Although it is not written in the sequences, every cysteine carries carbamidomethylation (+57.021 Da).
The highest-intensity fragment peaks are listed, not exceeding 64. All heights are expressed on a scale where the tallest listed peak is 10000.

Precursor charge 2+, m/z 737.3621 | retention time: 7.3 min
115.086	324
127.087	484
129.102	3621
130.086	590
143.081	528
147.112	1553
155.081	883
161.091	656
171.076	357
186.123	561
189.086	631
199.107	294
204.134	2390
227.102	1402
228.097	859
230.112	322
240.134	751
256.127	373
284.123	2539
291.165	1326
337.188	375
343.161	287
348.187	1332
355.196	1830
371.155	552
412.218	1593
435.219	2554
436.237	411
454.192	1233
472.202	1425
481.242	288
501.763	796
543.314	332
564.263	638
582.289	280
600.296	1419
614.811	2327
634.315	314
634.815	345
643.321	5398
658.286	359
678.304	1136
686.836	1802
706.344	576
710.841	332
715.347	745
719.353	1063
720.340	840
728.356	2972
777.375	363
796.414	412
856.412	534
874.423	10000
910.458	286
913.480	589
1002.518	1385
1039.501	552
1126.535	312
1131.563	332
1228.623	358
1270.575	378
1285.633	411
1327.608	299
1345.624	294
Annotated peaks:
127.09: GP-CO internal
129.10: y1-H2O
130.09: y1-NH3
147.11: y1
155.08: GP internal
161.09: a2
171.08: b2-H2O
186.12: y2-H2O
189.09: b2
199.11: PE-CO internal
204.13: y2
227.10: PE internal
228.10: b3-H2O
284.12: GPE internal
291.17: y3
337.19: PEK-H2O internal
343.16: b4
348.19: y4
355.20: PEK internal
371.16: SGPE internal
412.22: GPEK internal
435.22: y5
454.19: b5-H2O
472.20: b5
501.76: y10 2+
564.26: y6
582.29: b6-H2O
600.30: b6
614.81: y12 2+
634.32: y13-H2O 2+
634.82: y13-H2O 2+ 13C
643.32: y13 2+
678.30: y7
686.84: y14 2+
728.36: precursor-H2O 2+
777.38: y8
796.41: b8
856.41: y9-H2O
874.42: y9
910.46: b9
1002.52: y10
1039.50: b10
1126.54: b11
1131.56: y11
1228.62: y12
1285.63: y13
1327.61: b14
Top hit: TSGPEKPVNESGSGK
Certainty: confident, 99%
Modified residues: none | Calculated monoisotopic mass: 1472.7107 Da | Intensity explained: 88% | Bonds covered: 14 of 14 | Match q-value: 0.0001 | Precursor neutral mass: 1472.710 Da

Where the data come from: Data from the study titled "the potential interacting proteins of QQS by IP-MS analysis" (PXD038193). The sample was sourced from Arabidopsis thaliana. Recorded for this sample: material: anthers; time: flower stage 12-15; genotype: QQS overexpression (35S:QQS-Flag); extract: anti-FLAG immunoprecipitation. Peptides were generated by digestion with trypsin. Run on LTQ, fragmented with HCD.